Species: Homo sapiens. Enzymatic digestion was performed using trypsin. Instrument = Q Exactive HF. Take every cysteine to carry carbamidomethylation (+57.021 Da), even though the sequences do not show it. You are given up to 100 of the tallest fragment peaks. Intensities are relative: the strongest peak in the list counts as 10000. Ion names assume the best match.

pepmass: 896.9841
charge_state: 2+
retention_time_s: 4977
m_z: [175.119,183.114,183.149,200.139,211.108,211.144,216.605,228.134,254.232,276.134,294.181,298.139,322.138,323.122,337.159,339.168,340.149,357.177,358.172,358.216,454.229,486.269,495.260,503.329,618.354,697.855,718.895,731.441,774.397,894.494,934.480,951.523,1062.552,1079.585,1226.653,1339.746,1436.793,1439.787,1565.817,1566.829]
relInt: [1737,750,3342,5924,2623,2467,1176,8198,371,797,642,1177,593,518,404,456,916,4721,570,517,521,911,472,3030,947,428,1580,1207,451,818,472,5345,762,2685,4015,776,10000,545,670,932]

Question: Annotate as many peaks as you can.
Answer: 175.119 = y1; 183.149 = int(PI-CO); 200.139 = a2; 211.108 = b2-NH3; 211.144 = int(PI); 228.134 = b2; 276.134 = int(FQ); 339.168 = b3-H2O; 340.149 = b3-NH3; 357.177 = b3; 454.229 = b4; 486.269 = int(PIFQ); 503.329 = y4; 618.354 = y5; 718.895 = y12 2+; 731.441 = y6; 894.494 = y7; 951.523 = y8; 1062.552 = y9-NH3; 1079.585 = y9; 1226.653 = y10; 1339.746 = y11; 1436.793 = y12; 1565.817 = y13; 1566.829 = y13 M+1

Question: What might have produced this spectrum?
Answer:
1) NLEPIFQGYIDSLKR - 99%